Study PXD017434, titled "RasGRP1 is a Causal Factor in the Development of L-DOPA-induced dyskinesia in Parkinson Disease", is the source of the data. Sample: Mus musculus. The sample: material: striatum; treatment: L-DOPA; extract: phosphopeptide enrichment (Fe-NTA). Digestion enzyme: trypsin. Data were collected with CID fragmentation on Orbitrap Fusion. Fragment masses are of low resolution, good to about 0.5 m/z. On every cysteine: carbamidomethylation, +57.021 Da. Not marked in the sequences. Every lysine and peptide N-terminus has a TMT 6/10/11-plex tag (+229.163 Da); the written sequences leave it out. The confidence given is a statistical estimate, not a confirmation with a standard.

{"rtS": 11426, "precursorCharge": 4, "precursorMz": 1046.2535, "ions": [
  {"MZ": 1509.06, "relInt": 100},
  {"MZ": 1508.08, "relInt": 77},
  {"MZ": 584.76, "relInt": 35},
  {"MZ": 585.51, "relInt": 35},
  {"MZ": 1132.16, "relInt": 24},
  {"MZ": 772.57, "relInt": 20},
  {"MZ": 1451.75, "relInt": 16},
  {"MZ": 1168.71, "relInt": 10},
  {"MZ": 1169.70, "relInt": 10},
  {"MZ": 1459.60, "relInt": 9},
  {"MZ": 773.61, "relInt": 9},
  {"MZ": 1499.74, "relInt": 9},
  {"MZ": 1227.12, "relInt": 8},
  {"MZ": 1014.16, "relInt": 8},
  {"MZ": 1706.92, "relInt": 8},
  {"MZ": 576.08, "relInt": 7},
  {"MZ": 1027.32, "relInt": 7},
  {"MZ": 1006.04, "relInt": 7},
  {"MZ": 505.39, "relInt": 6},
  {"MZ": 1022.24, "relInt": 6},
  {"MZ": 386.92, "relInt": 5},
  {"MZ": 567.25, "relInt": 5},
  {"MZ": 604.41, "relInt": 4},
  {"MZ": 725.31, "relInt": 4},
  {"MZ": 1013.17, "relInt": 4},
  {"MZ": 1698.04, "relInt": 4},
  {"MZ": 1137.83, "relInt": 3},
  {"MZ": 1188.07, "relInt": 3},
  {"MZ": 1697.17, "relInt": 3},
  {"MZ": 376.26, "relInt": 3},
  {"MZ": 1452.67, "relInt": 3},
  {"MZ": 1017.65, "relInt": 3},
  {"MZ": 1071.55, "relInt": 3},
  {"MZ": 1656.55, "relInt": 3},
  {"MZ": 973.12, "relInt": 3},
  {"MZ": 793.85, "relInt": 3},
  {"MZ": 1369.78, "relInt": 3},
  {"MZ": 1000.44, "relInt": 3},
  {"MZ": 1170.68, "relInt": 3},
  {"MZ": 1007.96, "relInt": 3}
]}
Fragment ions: 376.26 y1, 386.92 y5^2, 505.39 y2, 584.76 y9^2, 604.41 y3, 772.57 y5, 773.61 y5 13C, 1071.55 y8, 1168.71 y9, 1369.78 b24^2, 1508.08 b26^2
Suggested sequence: GHDLS(+79.97)PLASDILTNTSGSMDEGDDYLPPTTPAVEK
Certainty: less likely, 20%
Alternatives: GHDLSPLASDILTNTSGS(+79.97)MDEGDDYLPPTTPAVEK (less likely, 10%); GHDLSPLASDILTNTS(+79.97)GSMDEGDDYLPPTTPAVEK (less likely, 10%); GHDLSPLASDILTNT(+79.97)SGSMDEGDDYLPPTTPAVEK (less likely, 5%)
Too few site-determining ions to place the modification firmly.
Measured neutral mass: 4180.985 Da